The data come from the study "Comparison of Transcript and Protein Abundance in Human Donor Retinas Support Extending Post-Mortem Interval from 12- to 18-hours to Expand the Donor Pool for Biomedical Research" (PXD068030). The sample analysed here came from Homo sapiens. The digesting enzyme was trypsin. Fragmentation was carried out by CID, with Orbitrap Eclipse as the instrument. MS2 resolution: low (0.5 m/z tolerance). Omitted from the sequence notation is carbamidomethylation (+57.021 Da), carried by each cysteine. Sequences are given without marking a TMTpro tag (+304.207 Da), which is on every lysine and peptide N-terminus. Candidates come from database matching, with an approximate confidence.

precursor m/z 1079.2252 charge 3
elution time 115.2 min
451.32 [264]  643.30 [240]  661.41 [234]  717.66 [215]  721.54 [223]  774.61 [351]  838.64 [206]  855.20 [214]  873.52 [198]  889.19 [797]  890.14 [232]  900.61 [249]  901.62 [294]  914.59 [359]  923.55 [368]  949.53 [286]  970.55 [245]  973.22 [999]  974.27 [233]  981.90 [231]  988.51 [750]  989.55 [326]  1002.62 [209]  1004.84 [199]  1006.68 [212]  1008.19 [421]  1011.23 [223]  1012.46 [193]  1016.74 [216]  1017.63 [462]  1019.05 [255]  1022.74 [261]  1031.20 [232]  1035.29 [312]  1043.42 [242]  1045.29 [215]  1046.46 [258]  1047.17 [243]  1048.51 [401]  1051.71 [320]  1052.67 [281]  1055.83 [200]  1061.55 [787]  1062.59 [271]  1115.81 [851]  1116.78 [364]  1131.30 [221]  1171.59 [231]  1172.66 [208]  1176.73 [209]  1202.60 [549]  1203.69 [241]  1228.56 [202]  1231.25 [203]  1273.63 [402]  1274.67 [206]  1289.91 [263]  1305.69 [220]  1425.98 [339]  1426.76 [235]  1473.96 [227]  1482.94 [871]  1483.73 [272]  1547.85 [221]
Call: VMVDSLVEQEIQTSVATLDETEELPR
Probability correct: 0.90
Close rivals: none found
Precursor mass error: +1.1 ppm
Cleavages seen: 14 of 25
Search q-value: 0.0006
Organism: Homo sapiens
Neutral mass: 3234.654 Da
Explained peaks:
- y5, 643.30
- y7, 873.52
- y8, 988.51
- y10, 1202.60
- y11, 1273.63
- y16^2, 901.62
- b6, 949.53
- b7, 1048.51
- b9, 1305.69
- b11, 1547.85
- b11^2, 774.61
- b12^2, 838.64
- b13^2, 889.19
- b15^2, 981.90
- b16^2, 1017.63
- b23^2, 1425.98
- b24^2, 1482.94
- b14-H2O^2, 923.55
- b15-H2O^2, 973.22
- b18-H2O^2, 1115.81
- b24-H2O^2, 1473.96
- y8 isotope, 989.55
- y10 isotope, 1203.69
- y11 isotope, 1274.67